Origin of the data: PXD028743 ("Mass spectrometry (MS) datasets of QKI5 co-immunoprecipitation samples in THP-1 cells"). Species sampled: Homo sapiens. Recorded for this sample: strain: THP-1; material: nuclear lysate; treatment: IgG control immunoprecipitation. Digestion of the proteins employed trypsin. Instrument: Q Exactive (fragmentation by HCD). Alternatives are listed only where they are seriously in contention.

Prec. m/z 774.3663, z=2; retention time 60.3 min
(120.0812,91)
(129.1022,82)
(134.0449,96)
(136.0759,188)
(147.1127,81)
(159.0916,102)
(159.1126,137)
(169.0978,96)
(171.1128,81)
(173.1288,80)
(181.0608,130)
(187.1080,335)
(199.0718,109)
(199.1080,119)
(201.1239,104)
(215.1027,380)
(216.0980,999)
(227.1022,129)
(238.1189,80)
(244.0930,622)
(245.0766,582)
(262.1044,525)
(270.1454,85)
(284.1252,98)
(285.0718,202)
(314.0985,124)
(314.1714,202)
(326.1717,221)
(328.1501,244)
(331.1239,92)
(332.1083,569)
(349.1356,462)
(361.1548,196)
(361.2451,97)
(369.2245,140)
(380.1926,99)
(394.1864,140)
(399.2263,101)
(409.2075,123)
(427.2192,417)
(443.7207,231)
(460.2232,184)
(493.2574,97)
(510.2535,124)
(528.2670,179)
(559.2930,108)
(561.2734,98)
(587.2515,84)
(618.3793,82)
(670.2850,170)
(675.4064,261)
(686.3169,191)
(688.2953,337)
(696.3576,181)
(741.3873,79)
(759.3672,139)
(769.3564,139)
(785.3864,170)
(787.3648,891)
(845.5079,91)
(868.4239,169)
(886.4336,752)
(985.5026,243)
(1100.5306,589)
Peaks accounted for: 134.0449: y(1), 262.1044: y(2), 349.1356: y(3), 199.1080: b(2), 328.1501: b(3), 427.2192: b(4), 528.2670: b(5), 688.2953: b(6), 787.3648: b(7), 886.4336: b(8), 985.5026: b(9), 1100.5306: b(10), 244.0930: y(2)-H2O, 245.0766: y(2)-NH3, 331.1239: y(3)-H2O, 332.1083: y(3)-NH3, 409.2075: b(4)-H2O, 510.2535: b(5)-H2O, 670.2850: b(6)-H2O, 769.3564: b(7)-H2O, 868.4239: b(8)-H2O, 171.1128: a(2), 399.2263: a(4), 759.3672: a(7), 159.1126: VS-CO internal, 169.0978: VS-H2O internal, 173.1288: VT-CO internal, 187.1080: VS internal, 201.1239: VT internal, 215.1027: VD internal, 216.0980: SQ internal, 227.1022: PE internal, 314.1714: VVD internal, 326.1717: PEV internal, 361.1548: VTC[Carbamidomethyl] internal, 460.2232: VTC[Carbamidomethyl]V internal, 587.2515: PEVTC[Carbamidomethyl] internal, 686.3169: PEVTC[Carbamidomethyl]V internal
Candidate sequences:
1. TPEVTC[Carbamidomethyl]VVVDVSQD, firm, 99%
Modifications: carbamidomethylation on C6 | Formula: C64H106N16O26S | Mass error: -0.3 ppm | Explained intensity: 77% | Bonds covered: 12 of 13 | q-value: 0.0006 | Measured neutral mass: 1546.718 Da | Specificity: one end was not made by the enzyme | Stretches of unproven order: T1-P2